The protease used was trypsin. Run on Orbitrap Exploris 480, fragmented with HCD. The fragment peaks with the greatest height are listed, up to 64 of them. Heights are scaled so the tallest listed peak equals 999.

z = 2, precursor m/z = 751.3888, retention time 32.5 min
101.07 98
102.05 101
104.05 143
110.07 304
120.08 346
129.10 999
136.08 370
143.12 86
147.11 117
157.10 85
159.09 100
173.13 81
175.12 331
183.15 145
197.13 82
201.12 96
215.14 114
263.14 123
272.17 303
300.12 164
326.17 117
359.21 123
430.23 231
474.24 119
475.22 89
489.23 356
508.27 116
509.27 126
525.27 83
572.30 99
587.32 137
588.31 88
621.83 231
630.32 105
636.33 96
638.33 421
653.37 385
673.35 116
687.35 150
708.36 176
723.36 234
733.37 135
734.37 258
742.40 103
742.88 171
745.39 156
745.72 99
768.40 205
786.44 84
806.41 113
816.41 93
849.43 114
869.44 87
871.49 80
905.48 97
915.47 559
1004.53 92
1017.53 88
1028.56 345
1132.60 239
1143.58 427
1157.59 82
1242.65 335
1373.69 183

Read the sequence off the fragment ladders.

Precursor record: m/z 751.3888 | charge 2+ | neutral mass 1500.763 Da.

y series, read from the C-terminus, beginning at water plus a proton (19.018):
y1 175.12: +156.10 = R
y 653.37: +478.25 = an unresolved gap
y 768.40: +115.03 = D
y 915.47: +147.07 = F
y 1028.56: +113.09 = L/I
y 1143.58: +115.02 = D
y 1242.65: +99.07 = V
y 1373.69: +131.04 = M
Interval from the last y ion to the full peptide (MH+): 128.08 = K

Reading from the N-terminal end, the b series starts at a proton (1.007):
b 359.21: +358.20 = an unresolved gap
b 474.24: +115.03 = D
b 587.32: +113.08 = L/I
b 849.43: +262.11 = possibly D + F (order not shown)

Reading, N- to C-terminus: KMVDLFD[gap 478.25]R (unresolved stretches are given as masses). L = Leu or Ile.

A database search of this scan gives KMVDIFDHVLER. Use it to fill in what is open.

478.25: HVLE, 478.254 by calculation
The whole peptide comes to 1500.776 Da, against 1500.763 measured.

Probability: 90%
Peaks accounted for:
* 102.05 = imm(E)
* 104.05 = imm(M)
* 110.07 = imm(H)
* 120.08 = imm(F)
* 175.12 = y_1+
* 359.21 = b_3+
* 474.24 = b_4+
* 572.30 = y_9++
* 587.32 = b_5+
* 621.83 = y_10++
* 653.37 = y_5+
* 687.35 = y_11++
* 742.40 = parent-H2O++
* 742.88 = parent-NH3++
* 768.40 = y_6+
* 849.43 = b_7+
* 915.47 = y_7+
* 1028.56 = y_8+
* 1143.58 = y_9+
* 1242.65 = y_10+
* 1373.69 = y_11+